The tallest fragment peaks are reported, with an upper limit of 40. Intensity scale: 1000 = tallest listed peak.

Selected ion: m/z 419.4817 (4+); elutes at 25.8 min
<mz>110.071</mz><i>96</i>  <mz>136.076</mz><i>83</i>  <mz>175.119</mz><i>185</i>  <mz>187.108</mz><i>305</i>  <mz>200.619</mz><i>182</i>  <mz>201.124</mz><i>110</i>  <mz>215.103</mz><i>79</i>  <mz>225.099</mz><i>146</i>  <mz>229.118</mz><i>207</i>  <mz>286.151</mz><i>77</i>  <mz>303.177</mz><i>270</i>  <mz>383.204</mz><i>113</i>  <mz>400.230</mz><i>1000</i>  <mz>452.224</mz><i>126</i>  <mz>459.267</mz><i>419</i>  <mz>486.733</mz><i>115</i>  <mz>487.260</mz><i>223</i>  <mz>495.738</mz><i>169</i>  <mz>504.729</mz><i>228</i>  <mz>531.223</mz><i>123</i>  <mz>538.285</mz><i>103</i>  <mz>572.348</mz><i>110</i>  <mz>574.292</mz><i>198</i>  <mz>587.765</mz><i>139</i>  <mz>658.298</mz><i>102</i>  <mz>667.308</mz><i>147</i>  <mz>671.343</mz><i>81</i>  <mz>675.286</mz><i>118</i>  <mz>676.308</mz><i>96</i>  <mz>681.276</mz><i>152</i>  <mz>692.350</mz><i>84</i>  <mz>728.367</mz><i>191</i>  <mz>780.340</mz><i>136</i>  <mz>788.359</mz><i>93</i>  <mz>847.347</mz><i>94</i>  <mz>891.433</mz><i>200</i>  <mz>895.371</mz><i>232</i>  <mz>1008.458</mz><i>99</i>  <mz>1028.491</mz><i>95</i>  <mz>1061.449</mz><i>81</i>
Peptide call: SHVVSQHQSLLGNIR
ID confidence: probable
Also possible: none
Calculated mass: 1673.8962 Da
Share of listed intensity explained: 20%
Cleavages seen: 6 of 14
Measured neutral mass: 1673.898 Da
Specificity: one end was not made by the enzyme
Order taken from the database: S1-H2, V3-Q8, G12-I14
Fragment annotation: y1 (175.119), y4 (459.267), y5 (572.348), b2 (225.099), b8++ (452.224), b9++ (495.738), b9-H2O++ (486.733), imm(H) (110.071)

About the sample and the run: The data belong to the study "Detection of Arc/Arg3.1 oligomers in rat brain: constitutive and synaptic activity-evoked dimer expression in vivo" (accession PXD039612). The sample was prepared from Rattus norvegicus. Proteins were digested with trypsin. Peptides were fragmented with HCD and the spectra were recorded on Orbitrap Exploris 480.